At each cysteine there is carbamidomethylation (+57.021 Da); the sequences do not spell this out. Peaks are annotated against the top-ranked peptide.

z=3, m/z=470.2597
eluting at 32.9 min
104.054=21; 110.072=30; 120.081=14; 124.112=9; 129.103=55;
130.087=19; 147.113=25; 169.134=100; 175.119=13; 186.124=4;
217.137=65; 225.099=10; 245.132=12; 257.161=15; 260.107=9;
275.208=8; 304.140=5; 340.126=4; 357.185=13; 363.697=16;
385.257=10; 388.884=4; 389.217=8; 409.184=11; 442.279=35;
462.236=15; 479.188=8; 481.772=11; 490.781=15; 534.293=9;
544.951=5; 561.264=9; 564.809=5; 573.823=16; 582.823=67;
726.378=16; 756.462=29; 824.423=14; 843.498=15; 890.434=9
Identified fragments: 147.113 y1, 275.208 y2, 756.462 y7, 843.498 y8, 490.781 y9^2, 534.293 y10^2, 582.823 y11^2, 388.884 y11^3, 245.132 b2, 129.103 y1-18, 130.087 y1-17, 481.772 y9-18^2, 573.823 y11-18^2, 217.137 a2, 225.099 internal-SH, 409.184 internal-PSHS, 104.054 M immonium, 110.072 H immonium
Rank 1: LMPSHSPSTPVKK (0.99)
Mods: none; Calculated mass: 1407.7544 Da; Bond coverage: 7 of 12; From protein: Uncharacterized protein (2310061I04Rik, Q3UM69); Measured neutral mass: 1407.757 Da

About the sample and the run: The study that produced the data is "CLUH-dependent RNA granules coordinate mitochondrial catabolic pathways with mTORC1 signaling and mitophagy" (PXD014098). Species sampled: Mus musculus. The study asks how the mRNA-binding protein CLUH organises mitochondrial metabolism in liver cells in response to nutrients. Label-free proteomics compared primary hepatocytes from liver-specific Cluh knockout mice and wild-type littermates, under basal glucose-rich medium and after 2 h of HBSS starvation. Recorded for this sample: material: primary hepatocytes; genotype: liver-specific Cluh knockout. For digestion, trypsin was used. Fragment spectra were generated by HCD and measured on Q Exactive.